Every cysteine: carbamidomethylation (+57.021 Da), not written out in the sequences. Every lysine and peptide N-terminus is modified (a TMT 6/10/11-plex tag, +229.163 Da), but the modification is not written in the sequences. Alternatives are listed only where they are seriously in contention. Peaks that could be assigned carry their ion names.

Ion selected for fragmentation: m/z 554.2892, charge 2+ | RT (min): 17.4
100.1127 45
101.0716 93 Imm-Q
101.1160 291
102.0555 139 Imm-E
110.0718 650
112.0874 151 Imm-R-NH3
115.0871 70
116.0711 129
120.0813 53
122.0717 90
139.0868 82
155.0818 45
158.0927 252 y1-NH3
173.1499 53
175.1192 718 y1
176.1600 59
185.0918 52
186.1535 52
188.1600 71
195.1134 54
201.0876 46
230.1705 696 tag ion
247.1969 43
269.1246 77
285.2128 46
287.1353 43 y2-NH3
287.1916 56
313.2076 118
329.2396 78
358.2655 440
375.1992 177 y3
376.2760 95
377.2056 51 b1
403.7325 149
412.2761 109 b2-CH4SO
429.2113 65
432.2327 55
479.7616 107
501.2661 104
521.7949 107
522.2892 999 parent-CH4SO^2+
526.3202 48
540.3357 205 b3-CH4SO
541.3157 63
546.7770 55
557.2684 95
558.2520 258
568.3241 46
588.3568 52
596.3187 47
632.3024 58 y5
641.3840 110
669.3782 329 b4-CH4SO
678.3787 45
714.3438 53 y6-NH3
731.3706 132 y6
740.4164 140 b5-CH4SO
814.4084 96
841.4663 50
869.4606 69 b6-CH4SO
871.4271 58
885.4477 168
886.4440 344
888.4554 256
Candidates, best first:
#1 M(ox)VQEAER (near certain)
Theoretical neutral mass: 1106.5593 Da
Precursor error: +4.1 ppm
Intensity explained: 46%
Bond coverage: 4 of 6
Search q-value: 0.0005
Measured neutral mass: 1106.564 Da
Order not shown by the fragments: Q3-E4, A5-E6

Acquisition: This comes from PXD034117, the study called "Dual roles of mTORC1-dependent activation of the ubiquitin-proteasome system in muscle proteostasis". Taxonomy: Mus musculus. The digestion used trypsin. Instrument for these spectra: Q Exactive HF.